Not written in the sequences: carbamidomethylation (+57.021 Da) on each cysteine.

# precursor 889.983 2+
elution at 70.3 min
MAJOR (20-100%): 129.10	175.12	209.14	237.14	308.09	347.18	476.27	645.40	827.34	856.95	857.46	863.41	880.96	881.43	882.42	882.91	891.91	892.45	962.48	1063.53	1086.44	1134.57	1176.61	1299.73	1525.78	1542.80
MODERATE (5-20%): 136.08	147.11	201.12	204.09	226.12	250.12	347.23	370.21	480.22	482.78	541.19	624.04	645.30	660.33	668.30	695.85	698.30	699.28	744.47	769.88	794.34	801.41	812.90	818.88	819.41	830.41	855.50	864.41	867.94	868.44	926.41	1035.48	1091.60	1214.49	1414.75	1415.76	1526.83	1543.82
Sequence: HVQDGEQLQVGQLTVK
How sure: 0.99
PTMs: none; Formula: C76H127N23O26; Calculated monoisotopic mass: 1777.9323 Da; Bonds covered: 9 of 15; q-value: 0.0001; Residues the ladder does not order: H1-V2, G5-Q7, L8-Q9, G11-Q12, T14-V15
Identified fragments:
129.10 y1-H2O
147.11 y1
209.14 a2
237.14 b2
347.18 b3-H2O
347.23 y3
480.22 b4
645.40 y6
660.33 b12++
744.47 y7
794.34 b7
855.50 y8-NH3
880.96 parent-H2O++
1035.48 b9
1134.57 b10
1299.73 y12
1414.75 y13
1415.76 y13 isotope
1525.78 y14-NH3
1542.80 y14

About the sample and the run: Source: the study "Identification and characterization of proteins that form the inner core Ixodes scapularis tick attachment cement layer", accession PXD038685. Species listed for the study: Ixodes scapularis and Oryctolagus cuniculus. Experimental condition: extract: urea protein extract, trypsin digest. The protease used was trypsin. Acquisition instrument: Q Exactive HF.